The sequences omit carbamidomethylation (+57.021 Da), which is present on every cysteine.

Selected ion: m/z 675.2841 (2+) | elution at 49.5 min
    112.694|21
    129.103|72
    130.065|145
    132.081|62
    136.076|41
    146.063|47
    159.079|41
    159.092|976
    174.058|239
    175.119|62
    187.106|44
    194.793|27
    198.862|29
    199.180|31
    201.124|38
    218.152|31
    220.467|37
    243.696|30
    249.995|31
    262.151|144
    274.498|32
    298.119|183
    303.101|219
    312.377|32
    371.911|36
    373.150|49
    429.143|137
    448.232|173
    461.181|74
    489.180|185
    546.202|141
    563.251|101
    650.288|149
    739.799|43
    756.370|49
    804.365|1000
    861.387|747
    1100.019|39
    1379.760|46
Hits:
- [+42.0106]-MEWGPGSDWSR 0.99
Chemical formula: C59H80N16O19S
Calculated mass: 1348.5506 Da
Mass error: +2.2 ppm
Taxon: Homo sapiens
Peak assignments:
175.119,y1
262.151,y2
448.232,y3
650.288,y5
804.365,y7
861.387,y8
174.058,b1
303.101,b2
489.180,b3
546.202,b4
146.063,a1
461.181,a3
373.150,internal EWG
159.092,imm W

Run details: Taxonomy: Homo sapiens. For digestion, trypsin was used. Fragmentation: HCD.